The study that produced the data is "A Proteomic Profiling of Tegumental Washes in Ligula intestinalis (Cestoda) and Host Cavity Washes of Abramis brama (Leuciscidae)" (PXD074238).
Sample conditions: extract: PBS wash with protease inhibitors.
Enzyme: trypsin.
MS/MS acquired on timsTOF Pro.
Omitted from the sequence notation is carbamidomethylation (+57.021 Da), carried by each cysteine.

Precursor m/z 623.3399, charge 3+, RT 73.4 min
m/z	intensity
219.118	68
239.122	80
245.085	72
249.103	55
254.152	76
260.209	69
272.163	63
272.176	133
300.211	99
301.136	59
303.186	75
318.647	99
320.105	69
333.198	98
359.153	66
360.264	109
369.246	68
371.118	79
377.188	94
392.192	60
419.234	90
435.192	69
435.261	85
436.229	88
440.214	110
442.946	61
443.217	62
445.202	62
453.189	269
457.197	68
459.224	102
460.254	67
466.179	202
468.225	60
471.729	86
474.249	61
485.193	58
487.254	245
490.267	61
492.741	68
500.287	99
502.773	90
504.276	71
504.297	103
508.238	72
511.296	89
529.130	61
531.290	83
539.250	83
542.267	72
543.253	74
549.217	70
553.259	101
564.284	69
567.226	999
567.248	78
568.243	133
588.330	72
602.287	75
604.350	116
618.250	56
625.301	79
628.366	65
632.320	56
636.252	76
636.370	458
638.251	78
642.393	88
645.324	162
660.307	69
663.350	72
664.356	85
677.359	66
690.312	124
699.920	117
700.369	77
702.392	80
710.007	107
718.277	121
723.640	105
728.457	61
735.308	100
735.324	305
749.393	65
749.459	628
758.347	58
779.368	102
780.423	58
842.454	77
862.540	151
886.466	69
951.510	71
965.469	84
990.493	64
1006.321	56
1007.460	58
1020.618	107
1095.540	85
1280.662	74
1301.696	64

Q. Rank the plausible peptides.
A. EHWNPAISALIYNVLK [high]

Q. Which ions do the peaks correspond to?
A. 249.103 -> b2-H2O, 254.152 -> internal AIS-H2O, 272.163 -> internal AIS, 359.153 -> b6-H2O++, 453.189 -> b3, 459.224 -> b8-H2O++, 468.225 -> b8++, 490.267 -> internal IYNV, 549.217 -> b4-H2O, 567.226 -> b4, 636.370 -> y5, 642.393 -> y12-H2O++, 735.324 -> b6, 749.459 -> y6, 862.540 -> y7, 1020.618 -> y9

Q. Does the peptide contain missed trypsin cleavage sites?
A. It has none.

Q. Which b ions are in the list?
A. b3, b4, b6 and b8.

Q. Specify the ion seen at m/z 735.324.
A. Peak at m/z 735.324, assigned b6: the first 6 residues (EHWNPA), charge 1+.